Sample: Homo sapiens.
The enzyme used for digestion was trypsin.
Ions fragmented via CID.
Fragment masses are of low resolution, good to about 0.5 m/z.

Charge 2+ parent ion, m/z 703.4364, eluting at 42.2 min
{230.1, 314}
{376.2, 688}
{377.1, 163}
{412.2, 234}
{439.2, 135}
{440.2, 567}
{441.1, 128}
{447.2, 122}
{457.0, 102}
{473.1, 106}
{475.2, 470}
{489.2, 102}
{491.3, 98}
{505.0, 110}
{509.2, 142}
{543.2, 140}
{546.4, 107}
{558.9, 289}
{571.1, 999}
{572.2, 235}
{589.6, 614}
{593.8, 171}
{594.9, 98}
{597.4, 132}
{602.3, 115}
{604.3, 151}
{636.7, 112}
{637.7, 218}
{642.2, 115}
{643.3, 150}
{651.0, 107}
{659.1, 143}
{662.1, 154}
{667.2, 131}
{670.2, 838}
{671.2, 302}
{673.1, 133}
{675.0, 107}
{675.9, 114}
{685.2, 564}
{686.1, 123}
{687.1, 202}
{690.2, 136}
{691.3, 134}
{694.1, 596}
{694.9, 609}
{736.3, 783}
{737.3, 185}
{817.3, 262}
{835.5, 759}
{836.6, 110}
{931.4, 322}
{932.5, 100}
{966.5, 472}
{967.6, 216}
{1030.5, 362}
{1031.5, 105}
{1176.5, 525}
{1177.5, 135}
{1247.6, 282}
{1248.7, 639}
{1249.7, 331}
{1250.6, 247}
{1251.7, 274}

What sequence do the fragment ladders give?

The 2+ precursor ion, m/z 703.4364, has neutral mass 1404.858 Da.

y ladder, read from the C-terminal end, beginning with water plus a proton (19.018):
y1 376.2: +357.2 = K(+229.16)
y2 475.2: +99.0 = V
y4 736.3: +261.1 = a gap that could be C(+57.02) + T, or F + N, or M(+15.99) + N
y5 835.5: +99.2 = V
y6 966.5: +131.0 = M
Remainder from the last y ion to MH+: 439.4 = a gap that could be L/I + P, after taking off the terminal +229.16

b-ion series, N-terminus onward, starting at 1.007 (a proton):
b2 440.2: +439.2 = a gap that could be L/I + P, after taking off the terminal +229.16
b3 571.1: +130.9 = M
b4 670.2: +99.1 = V
b5 817.3: +147.1 = F
b6 931.4: +114.1 = N
b7 1030.5: +99.1 = V
From the final b ion to the full peptide (MH+, water subtracted): 357.4 = K(+229.16)

Together the steps give [gap 439.2]MVFNVK[TMT6plex], with each open stretch written as its mass.

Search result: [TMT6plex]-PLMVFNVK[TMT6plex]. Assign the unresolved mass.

439.2 = [TMT6plex]-PL (calculated 439.300)
Its calculated mass is 1404.857 Da, and the precursor gives 1404.858.

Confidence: 99%
Assignments:
ion	m/z
y1	376.2
y1 isotope	377.1
a2	412.2
b2	440.2
b2 isotope	441.1
y2	475.2
a3	543.2
b3	571.1
b3 isotope	572.2
b4	670.2
b4 isotope	671.2
p-H2O++	694.1
y4	736.3
y4 isotope	737.3
b5	817.3
y5	835.5
y5 isotope	836.6
b6	931.4
b6 isotope	932.5
y6	966.5
y6 isotope	967.6
b7	1030.5
b7 isotope	1031.5